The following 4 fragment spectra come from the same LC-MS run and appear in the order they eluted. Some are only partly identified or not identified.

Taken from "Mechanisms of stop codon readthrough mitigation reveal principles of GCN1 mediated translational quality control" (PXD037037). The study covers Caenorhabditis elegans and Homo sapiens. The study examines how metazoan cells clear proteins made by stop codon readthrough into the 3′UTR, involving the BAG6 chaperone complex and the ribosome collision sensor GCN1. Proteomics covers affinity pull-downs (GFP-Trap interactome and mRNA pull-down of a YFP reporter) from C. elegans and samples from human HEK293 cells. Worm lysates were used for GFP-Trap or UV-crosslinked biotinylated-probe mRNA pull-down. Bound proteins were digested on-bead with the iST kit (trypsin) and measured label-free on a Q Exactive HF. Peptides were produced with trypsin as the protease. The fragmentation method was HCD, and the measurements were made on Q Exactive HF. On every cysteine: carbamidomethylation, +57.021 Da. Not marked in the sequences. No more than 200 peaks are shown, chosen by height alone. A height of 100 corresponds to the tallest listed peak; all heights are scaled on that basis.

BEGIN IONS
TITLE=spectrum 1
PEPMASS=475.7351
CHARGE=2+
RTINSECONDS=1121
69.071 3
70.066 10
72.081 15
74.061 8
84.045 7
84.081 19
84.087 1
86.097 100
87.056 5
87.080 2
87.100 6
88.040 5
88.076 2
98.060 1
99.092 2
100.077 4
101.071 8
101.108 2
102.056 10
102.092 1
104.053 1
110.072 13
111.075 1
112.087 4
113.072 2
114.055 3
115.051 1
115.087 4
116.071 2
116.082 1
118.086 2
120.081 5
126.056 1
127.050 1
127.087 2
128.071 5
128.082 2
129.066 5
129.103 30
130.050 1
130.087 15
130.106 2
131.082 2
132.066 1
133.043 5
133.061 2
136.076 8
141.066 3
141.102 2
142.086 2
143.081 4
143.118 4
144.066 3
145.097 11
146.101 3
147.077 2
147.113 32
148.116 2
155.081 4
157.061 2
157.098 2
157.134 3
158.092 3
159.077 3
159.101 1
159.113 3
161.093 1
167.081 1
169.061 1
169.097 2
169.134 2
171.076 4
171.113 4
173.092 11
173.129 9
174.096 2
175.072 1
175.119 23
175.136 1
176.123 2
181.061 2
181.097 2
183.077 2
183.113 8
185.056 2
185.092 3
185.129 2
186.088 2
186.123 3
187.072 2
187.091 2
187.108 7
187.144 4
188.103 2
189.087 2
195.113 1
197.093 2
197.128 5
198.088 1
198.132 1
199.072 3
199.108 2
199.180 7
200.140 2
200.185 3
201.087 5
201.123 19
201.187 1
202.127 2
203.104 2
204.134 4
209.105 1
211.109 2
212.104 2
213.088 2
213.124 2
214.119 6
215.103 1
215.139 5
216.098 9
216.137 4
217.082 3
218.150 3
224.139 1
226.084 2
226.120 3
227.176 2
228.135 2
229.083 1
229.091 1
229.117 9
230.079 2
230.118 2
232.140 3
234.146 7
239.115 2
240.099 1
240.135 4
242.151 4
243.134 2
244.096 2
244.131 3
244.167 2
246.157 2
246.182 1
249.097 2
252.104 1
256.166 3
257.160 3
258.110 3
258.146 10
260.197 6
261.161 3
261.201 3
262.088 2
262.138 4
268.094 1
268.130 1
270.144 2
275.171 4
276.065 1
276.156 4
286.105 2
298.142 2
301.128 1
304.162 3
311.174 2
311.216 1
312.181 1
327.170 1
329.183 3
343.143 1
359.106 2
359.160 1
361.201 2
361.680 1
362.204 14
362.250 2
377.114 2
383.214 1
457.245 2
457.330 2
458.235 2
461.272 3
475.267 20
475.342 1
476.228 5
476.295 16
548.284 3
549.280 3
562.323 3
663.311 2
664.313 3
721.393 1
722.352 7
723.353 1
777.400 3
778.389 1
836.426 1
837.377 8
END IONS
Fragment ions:
mz,ion
147.113,y1 +K
275.171,y2 +Q
362.204,y3 +S
461.272,y4 +V
562.323,y5 +T
722.352,y6 +C
361.680,y6^2
837.377,y7 +D
229.117,b2 +ID
129.103,y1-18
130.087,y1-17
257.160,y2-18
258.146,y2-17
211.109,b2-18
201.123,a2
359.106,int DCT-18
377.114,int DCT
72.081,Imm-V
74.061,Imm-T
84.045,Imm-Q-17
84.081,Imm-K-17
86.097,Imm-L/I
88.040,Imm-D
101.071,Imm-Q
101.108,Imm-K
133.043,Imm-C(cam)
87.100,Imm-L/I isotope
130.106,y1-18 isotope
148.116,y1 isotope
202.127,a2 isotope
230.118,b2 isotope
723.353,y6 isotope
Interpretation: IDCTVSQK
Confidence in the match: very high
Modified residues: only the fixed ones | Backbone bonds with an ion: 7 of 7 | Stretches of unproven order: none

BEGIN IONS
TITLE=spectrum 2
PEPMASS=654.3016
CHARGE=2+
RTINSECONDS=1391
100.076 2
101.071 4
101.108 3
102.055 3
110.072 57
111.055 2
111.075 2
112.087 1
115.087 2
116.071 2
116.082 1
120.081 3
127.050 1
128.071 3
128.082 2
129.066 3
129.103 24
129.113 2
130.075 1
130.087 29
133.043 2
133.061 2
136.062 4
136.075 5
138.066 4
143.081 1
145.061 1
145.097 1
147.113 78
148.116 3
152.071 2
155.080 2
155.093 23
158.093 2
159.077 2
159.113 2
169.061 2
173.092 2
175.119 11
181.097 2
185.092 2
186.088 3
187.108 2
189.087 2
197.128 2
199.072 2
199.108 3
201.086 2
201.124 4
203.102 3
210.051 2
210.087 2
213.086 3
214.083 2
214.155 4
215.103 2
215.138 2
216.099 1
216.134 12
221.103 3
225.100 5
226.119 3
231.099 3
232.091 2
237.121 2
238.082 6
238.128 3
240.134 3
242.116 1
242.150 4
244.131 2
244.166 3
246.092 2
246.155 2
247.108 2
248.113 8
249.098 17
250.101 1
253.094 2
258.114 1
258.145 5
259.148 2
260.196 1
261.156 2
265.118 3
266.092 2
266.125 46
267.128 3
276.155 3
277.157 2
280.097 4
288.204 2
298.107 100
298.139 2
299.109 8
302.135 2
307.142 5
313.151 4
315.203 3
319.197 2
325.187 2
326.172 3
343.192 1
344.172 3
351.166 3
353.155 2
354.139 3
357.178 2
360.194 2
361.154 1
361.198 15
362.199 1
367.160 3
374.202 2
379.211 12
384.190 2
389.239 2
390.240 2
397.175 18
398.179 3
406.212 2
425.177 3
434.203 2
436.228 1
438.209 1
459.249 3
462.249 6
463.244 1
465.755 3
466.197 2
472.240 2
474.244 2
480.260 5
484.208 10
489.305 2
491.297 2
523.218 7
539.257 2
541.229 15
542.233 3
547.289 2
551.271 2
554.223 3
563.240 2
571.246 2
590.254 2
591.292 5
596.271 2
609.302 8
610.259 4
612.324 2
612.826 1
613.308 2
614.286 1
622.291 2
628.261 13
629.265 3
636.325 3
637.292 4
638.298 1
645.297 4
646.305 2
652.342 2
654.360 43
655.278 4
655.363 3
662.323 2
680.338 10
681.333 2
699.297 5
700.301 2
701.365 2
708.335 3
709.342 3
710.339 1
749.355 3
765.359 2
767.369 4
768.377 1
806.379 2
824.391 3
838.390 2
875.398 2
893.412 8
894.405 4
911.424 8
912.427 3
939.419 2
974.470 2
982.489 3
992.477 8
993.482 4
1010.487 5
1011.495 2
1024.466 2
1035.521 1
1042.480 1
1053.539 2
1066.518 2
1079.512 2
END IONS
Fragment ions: nothing assigned
Interpretation: unidentified

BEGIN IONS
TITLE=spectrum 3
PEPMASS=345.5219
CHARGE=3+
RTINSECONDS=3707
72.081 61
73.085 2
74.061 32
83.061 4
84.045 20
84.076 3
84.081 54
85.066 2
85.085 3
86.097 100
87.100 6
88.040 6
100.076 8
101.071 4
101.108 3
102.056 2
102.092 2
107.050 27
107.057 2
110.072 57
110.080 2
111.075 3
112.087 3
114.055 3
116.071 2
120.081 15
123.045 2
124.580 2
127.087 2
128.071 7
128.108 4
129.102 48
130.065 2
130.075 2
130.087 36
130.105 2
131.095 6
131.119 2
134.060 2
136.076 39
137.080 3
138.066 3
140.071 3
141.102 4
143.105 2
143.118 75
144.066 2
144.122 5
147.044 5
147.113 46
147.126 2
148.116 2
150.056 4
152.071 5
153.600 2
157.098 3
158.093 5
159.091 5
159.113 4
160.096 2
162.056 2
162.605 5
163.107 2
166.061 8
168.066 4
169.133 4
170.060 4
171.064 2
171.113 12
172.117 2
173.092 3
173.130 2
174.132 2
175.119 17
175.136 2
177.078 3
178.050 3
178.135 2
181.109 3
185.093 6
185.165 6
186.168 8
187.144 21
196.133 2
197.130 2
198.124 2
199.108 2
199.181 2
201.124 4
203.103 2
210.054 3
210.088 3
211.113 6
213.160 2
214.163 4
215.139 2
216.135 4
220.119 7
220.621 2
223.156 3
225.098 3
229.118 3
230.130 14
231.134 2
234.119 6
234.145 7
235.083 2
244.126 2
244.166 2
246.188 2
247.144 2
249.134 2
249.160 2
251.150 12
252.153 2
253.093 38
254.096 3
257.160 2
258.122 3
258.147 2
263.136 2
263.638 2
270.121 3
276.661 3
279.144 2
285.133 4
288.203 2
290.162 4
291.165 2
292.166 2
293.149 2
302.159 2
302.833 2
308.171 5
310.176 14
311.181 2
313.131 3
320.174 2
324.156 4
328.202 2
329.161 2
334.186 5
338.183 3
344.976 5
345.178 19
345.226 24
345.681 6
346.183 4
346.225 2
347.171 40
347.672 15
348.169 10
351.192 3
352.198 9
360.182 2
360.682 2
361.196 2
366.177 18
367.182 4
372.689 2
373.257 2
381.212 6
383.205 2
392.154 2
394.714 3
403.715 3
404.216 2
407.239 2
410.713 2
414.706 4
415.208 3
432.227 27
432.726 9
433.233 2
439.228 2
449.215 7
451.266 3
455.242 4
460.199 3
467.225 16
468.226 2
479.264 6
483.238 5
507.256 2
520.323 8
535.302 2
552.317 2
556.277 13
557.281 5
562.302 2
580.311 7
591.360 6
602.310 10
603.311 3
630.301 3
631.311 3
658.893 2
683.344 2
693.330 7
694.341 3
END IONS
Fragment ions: nothing assigned
Interpretation: no confident match

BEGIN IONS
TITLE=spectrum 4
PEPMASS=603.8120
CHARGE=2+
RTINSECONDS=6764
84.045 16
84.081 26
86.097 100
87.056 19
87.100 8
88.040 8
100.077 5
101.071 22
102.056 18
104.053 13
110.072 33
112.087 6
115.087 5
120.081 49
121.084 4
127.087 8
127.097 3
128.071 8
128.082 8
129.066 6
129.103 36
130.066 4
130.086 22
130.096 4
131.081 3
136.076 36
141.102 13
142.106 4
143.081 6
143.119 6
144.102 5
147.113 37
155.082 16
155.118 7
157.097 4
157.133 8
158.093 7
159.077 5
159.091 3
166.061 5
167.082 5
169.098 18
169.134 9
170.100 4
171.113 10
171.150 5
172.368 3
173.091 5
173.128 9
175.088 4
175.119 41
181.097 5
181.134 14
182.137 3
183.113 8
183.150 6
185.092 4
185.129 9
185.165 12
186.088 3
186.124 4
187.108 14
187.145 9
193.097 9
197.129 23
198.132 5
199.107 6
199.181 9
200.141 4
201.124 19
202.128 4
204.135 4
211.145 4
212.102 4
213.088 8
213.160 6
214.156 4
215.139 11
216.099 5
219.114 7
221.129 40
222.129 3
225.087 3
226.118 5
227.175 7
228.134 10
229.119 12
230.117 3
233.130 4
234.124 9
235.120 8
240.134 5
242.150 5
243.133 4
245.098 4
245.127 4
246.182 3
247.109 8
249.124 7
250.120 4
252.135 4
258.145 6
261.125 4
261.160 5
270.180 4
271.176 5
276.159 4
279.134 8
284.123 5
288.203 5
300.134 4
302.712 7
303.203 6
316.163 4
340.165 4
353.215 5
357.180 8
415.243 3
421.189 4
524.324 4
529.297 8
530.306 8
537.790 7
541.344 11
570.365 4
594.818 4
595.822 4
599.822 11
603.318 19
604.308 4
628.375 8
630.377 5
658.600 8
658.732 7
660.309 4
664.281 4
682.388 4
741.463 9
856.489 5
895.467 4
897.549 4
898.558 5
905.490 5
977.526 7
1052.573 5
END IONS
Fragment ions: nothing assigned
Interpretation: no confident match